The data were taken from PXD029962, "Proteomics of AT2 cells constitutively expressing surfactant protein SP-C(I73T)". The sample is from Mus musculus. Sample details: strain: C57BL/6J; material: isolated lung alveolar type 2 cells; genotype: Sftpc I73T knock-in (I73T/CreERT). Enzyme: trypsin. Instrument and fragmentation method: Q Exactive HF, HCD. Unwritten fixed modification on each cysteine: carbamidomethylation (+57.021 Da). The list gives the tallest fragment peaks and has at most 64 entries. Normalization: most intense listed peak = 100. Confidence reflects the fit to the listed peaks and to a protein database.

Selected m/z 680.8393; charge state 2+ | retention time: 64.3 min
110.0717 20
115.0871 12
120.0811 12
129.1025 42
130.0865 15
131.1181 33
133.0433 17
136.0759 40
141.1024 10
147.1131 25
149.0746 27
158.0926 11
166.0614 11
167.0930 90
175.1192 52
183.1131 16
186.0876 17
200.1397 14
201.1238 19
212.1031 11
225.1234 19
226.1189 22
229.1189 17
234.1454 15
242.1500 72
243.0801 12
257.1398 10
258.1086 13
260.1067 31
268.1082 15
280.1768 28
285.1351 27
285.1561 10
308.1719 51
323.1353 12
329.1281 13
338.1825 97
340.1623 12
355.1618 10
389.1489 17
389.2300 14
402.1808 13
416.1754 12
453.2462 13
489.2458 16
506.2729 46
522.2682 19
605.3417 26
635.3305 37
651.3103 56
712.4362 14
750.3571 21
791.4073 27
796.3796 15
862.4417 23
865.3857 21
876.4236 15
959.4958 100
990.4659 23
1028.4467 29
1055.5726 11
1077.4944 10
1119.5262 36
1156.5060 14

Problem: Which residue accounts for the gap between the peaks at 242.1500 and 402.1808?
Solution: Gap 160.0308: cysteine (C) with carbamidomethylation, residue mass 160.0306.

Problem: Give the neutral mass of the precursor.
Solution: 1359.664 Da, from (m/z − 1.00728) × 2.

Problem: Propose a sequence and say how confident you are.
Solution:
#1 LQCPAGEVPFSR | near certain

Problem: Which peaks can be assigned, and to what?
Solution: y1 +R 175.1192; y4 +PFS 506.2729; y5 +V 605.3417; y7 +GE 791.4073; y8 +A 862.4417; y9 +P 959.4958; y10 +C 1119.5262; b2 +LQ 242.1500; b3 +C 402.1808; y1-NH3 158.0926; y4-NH3 489.2458; b2-NH3 225.1234; internal-PAG 226.1189; internal-AGE 258.1086; internal-CPA 329.1281; internal-PAGE 355.1618; F immonium 120.0811; C(cam) immonium 133.0433
Probably mixed in: MQEVVANLQYDDGSGMKR/3 at m/z 680.99, with b2 260.1067; b3 389.1489; y6 635.3305; y7 750.3571; y8 865.3857; y9 1028.4467; y10 1156.5060